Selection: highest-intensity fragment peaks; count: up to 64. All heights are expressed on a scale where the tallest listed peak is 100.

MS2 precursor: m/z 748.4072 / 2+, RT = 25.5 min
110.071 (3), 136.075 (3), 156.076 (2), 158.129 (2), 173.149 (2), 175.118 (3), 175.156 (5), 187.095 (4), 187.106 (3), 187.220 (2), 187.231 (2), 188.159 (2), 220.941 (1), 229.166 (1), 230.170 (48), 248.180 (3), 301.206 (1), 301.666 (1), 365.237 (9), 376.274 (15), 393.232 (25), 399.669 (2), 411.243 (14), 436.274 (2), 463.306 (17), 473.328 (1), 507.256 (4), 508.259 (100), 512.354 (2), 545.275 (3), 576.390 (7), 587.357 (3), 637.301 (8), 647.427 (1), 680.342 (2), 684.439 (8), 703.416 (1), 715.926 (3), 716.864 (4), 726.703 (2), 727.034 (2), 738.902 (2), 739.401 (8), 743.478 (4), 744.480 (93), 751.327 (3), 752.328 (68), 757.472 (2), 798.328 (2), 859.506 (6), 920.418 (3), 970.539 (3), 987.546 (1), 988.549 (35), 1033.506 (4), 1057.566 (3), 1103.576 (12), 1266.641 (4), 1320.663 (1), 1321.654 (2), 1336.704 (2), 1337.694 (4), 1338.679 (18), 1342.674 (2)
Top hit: [+229.1629]-YN[+0.9840]EDPALSK[+229.1629] (confidence 99%)
Chemical formula: C61[13C]8H108N12[15N]2O22
Theoretical neutral mass: 1494.7972 Da
Precursor error: +1.8 ppm
Backbone bonds with an ion: 8 of 8
Source protein: Uncharacterized protein (DQK91_14095, A0A6P1ZE46)
Protein positions: 67-75
Taxon: Oceanidesulfovibrio marinus
Observed mass: 1494.800 Da
Peak annotations: {"376.27": "y1+", "463.31": "y2+", "576.39": "y3+", "647.43": "y4+", "744.48": "y5+", "859.51": "y6+", "988.55": "y7+", "1103.58": "y8+", "393.23": "b1+", "508.26": "b2+", "637.30": "b3+", "752.33": "b4+", "920.42": "b6+", "1033.51": "b7+", "970.54": "y7-H2O+", "365.24": "a1+", "739.40": "p-H2O++", "136.08": "immonium Y", "230.17": "whole tag"}

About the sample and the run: The biological source of the sample is Oceanidesulfovibrio marinus. Sample conditions: run type: fraction series; strain: CS1; material: cells. Cleavage enzyme: trypsin. Data were collected with HCD fragmentation on Q Exactive Plus.